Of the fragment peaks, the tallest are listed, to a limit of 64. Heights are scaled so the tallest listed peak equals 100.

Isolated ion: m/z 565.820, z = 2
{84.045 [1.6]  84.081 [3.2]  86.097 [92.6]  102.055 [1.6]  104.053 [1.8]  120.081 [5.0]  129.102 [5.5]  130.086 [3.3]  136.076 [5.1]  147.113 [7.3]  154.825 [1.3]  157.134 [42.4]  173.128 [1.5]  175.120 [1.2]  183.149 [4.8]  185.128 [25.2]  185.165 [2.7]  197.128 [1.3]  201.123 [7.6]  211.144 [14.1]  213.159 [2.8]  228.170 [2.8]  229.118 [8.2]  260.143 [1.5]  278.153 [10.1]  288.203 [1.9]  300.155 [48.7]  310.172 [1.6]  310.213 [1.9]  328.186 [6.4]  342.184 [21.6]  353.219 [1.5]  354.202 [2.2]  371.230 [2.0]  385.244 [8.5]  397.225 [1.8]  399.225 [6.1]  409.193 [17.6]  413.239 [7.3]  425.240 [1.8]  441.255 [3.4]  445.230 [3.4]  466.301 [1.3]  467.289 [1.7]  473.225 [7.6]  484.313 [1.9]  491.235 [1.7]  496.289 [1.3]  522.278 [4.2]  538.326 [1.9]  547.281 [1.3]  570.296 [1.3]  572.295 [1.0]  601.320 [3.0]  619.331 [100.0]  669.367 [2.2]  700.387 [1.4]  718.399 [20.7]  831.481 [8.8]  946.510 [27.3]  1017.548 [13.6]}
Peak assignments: y1 +K at 147.113, y2 +M at 278.153, y3 +M at 409.193, y4 +L at 522.278, y5 +P at 619.331, y5^2 at 310.172, y6 +V at 718.399, y7 +L at 831.481, y8 +D at 946.510, y9 +A at 1017.548, b2 +LA at 185.128, b3 +D at 300.155, b4 +L at 413.239, y1-H2O at 129.102, y1-NH3 at 130.086, y2-H2O at 260.143, a2 at 157.134, a4 at 385.244, internal-PL-CO at 183.149, internal-LV-CO at 185.165, internal-VP at 197.128, internal-DL-CO at 201.123, internal-PL at 211.144, internal-LV at 213.159, internal-DL at 229.118, internal-LVP at 310.213, internal-DLV at 328.186, internal-PLM at 342.184, internal-ADLV at 399.225, internal-DLVP at 425.240, internal-VPLM at 441.255, internal-PLMM at 473.225, immonium K-NH3 at 84.081, immonium L/I at 86.097, immonium M at 104.053
Match: LADLVPLMMK
Probability: 99%
Cleavages seen: 9 of 9 | From protein: Uroporphyrinogen-III synthase (hemD, D8DT34) | Location: 117-126 | Observed mass: 1129.625 Da

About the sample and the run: The specimen is from Segatella baroniae B14. The sample: strain: B14; material: cells; medium: M2-B. The proteins were cleaved with trypsin. Instrument used: Q Exactive HF. Fragmentation used: HCD.